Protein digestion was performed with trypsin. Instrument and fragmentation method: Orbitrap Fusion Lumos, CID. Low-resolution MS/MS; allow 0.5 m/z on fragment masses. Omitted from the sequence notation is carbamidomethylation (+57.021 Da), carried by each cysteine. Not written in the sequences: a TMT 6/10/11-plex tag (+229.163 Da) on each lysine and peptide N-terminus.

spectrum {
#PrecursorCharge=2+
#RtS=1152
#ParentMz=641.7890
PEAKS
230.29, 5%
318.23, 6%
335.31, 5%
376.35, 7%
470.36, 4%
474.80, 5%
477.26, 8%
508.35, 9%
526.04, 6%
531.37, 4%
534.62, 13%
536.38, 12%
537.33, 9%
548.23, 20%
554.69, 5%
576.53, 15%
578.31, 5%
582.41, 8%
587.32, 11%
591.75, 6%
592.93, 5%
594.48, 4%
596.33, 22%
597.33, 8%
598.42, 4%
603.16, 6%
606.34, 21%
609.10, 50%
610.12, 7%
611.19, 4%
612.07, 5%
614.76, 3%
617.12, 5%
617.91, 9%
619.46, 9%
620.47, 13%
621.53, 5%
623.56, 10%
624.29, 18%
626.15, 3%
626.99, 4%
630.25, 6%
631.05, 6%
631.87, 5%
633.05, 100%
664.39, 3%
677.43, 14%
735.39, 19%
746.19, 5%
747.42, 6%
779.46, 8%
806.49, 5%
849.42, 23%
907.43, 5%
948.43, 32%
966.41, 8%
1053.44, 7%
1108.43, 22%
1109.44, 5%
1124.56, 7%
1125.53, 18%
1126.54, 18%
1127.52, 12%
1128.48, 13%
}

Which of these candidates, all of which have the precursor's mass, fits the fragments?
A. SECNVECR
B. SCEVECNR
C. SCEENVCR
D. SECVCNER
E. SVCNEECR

C
A count of matched b and y ions gives 6 for A, 7 for B, 11 for C, 5 for D and 6 for E.

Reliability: high, 99%
Annotated peaks:
mz,ion
318.23,y2-NH3
335.31,y2
477.26,b2
531.37,y4-NH3
548.23,y4
578.31,a3
606.34,b3
633.05,precursor-H2O++
677.43,y5
735.39,b4
806.49,y6
849.42,b5
948.43,b6
966.41,y7
1108.43,b7
1109.44,b7 M+1